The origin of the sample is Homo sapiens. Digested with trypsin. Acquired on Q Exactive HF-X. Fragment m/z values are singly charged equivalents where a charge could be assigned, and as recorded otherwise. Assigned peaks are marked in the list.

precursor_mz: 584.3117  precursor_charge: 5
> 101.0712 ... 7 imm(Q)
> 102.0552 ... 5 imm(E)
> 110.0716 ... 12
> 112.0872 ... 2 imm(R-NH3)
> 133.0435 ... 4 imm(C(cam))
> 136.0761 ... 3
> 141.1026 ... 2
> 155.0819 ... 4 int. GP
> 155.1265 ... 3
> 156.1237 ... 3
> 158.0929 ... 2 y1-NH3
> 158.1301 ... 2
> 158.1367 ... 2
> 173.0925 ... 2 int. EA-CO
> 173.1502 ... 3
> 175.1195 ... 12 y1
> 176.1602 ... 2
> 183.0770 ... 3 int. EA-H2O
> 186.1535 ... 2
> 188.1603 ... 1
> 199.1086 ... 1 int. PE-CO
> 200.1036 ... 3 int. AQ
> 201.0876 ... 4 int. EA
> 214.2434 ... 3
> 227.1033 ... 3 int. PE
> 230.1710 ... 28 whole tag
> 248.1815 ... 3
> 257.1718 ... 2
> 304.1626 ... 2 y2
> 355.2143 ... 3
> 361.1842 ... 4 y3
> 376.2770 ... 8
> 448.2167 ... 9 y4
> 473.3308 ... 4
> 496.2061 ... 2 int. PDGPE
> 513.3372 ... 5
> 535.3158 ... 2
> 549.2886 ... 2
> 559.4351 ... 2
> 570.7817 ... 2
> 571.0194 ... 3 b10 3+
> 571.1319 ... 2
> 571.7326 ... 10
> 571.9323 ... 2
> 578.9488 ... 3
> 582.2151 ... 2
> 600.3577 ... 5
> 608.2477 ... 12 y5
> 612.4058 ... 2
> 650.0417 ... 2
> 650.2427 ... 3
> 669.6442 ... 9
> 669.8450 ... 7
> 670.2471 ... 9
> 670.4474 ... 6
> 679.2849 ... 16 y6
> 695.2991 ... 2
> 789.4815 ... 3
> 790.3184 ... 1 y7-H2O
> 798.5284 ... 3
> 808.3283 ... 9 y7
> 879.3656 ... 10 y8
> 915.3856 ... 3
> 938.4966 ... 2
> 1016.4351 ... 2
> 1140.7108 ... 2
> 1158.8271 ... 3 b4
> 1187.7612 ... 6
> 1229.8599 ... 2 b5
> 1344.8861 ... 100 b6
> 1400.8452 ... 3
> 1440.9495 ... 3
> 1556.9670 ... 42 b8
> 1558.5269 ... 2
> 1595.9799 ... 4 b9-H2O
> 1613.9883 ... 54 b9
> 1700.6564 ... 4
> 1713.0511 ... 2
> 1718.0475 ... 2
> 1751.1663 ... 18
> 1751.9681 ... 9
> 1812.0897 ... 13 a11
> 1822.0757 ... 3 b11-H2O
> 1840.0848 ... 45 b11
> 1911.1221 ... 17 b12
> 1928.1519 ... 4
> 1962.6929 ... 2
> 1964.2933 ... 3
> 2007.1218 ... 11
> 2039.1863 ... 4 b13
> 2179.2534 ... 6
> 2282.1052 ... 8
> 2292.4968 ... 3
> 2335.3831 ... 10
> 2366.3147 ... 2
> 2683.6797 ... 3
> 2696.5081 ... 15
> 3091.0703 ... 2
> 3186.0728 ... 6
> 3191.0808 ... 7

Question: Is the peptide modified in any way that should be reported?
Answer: The answer is yes: a TMT 6/10/11-plex tag on the N-terminus, a TMT 6/10/11-plex tag on K2, a TMT 6/10/11-plex tag on K4 and carbamidomethylation on C17.

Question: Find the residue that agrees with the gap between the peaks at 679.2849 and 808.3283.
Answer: They sit 129.0434 apart, and that matches glutamate (E) (residue mass 129.0426).

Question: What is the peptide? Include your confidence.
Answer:
1. [TMT6plex]-TK[TMT6plex]IK[TMT6plex]ADPDGPEAQAEAC[Carbamidomethyl]SGER (99%)

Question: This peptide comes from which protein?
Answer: H/ACA ribonucleoprotein complex subunit 2 (NHP2, Q9NX24), residues 2 to 22.

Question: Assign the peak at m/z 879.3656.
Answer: Peak at m/z 879.3656, assigned y8: the last 8 residues (AEACSGER), charge 1+.

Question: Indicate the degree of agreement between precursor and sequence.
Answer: From the calculated m/z, 584.3117, an error of +0.1 ppm follows.